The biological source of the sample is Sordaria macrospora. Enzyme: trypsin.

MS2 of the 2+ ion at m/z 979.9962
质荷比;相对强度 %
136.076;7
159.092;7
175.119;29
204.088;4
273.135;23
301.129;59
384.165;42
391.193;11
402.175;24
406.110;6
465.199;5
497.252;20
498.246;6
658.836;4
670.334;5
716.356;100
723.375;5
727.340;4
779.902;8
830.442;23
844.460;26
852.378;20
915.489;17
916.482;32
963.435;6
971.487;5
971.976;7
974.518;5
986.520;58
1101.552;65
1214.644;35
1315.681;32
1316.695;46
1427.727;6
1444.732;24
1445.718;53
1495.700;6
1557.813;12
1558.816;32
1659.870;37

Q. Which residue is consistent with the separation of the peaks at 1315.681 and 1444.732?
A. It works out to 129.051, which fits glutamate (E) (residue mass 129.043).

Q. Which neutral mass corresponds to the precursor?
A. In daltons, 1957.978, from (m/z − 1.00728) × 2.

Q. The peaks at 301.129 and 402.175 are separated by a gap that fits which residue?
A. For a gap of 101.046, the match is threonine (T), with residue mass 101.048.

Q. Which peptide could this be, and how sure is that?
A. NWTIETLDAAKPVETDR - 99%

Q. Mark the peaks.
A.
W immonium: 159.092
y1: 175.119
a2: 273.135
b2: 301.129
b3-18: 384.165
y3: 391.193
b3: 402.175
b4-18: 497.252
y6: 716.356
b6-18: 727.340
y7: 844.460
y8: 915.489
p-17^2: 971.487
y9: 986.520
y10: 1101.552
y11: 1214.644
y12: 1315.681
y12+i: 1316.695
y13: 1444.732
y14: 1557.813

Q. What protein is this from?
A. N-acetyltransferase domain-containing protein (SMACR_12102, A0A8S9A360), residues 136 to 152.

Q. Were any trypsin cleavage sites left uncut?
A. No.

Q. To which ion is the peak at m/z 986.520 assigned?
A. At m/z 986.520: y9, corresponding to the last 9 residues (AAKPVETDR), charge 1+.

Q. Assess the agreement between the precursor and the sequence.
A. The mass error is +1.7 ppm, as the calculated m/z is 979.9945.